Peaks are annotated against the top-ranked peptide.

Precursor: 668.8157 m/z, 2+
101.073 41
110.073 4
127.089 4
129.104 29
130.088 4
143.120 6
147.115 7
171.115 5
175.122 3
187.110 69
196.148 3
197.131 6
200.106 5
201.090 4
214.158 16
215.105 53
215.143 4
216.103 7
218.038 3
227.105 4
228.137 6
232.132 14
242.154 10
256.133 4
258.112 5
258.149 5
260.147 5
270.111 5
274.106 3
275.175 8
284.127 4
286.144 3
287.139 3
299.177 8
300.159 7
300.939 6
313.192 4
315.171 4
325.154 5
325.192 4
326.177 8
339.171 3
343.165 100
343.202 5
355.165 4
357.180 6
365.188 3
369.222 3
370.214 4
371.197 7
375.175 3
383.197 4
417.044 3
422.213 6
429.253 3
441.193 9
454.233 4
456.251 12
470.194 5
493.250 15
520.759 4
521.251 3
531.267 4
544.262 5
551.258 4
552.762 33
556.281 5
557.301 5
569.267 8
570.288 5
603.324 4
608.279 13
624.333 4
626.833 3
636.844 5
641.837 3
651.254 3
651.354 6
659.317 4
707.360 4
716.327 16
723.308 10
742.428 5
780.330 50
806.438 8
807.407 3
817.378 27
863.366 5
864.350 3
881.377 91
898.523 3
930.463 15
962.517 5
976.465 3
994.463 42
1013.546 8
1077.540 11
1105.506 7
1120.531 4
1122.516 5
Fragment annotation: 147.115 y(1)+ +K | 275.175 y(2)+ +Q | 422.213 y(3)+ +M(+15.99) | 493.250 y(4)+ +A | 608.279 y(5)+ +D | 723.308 y(6)+ +D | 780.330 y(7)+ +G | 881.377 y(8)+ +T | 441.193 y(8)++ | 994.463 y(9)+ +I | 1122.516 y(10)+ +Q | 215.105 b(2)+ +DV | 343.165 b(3)+ +Q | 456.251 b(4)+ +I | 557.301 b(5)+ +T | 129.104 y(1)-H2O+ | 130.088 y(1)-NH3+ | 258.149 y(2)-NH3+ | 429.253 y(4)-CH4SO+ | 716.327 y(7)-CH4SO+ | 817.378 y(8)-CH4SO+ | 863.366 y(8)-H2O+ | 864.350 y(8)-NH3+ | 930.463 y(9)-CH4SO+ | 1105.506 y(10)-NH3+ | 552.762 y(10)-H2O++ | 325.154 b(3)-H2O+ | 187.110 a(2)+ | 315.171 a(3)+ | 197.131 IT-H2O internal | 214.158 QI-CO internal | 215.143 IT internal | 228.137 VQ internal | 242.154 QI internal | 274.106 TGD internal | 325.192 QIT-H2O internal | 343.202 QIT internal | 101.073 Imm-Q
Possible sequences:
- DVQITGDDAM(+15.99)QK, 0.99
Modified residues: oxidation on M10 | Calculated monoisotopic mass: 1335.5976 Da | Explained intensity: 72% | Bond coverage: 10 of 11 | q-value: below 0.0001 | Observed mass: 1335.617 Da
Probably co-isolated: MKDGVVIM(+15.99)NASR/2 at m/z 668.85, with 175.122 y(1)+ | 260.147 b(2)+ | 375.175 b(3)+ | 531.267 b(5)+ | 707.360 y(6)+ | 962.517 y(9)+

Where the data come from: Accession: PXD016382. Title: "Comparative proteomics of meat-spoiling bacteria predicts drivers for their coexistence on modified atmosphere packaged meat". The sample: material: bacterial cells; medium: meat simulation medium; time: exponential growth phase. The proteins were cleaved with trypsin. The measurements used Q Exactive HF-X as the mass spectrometer and HCD for fragmentation.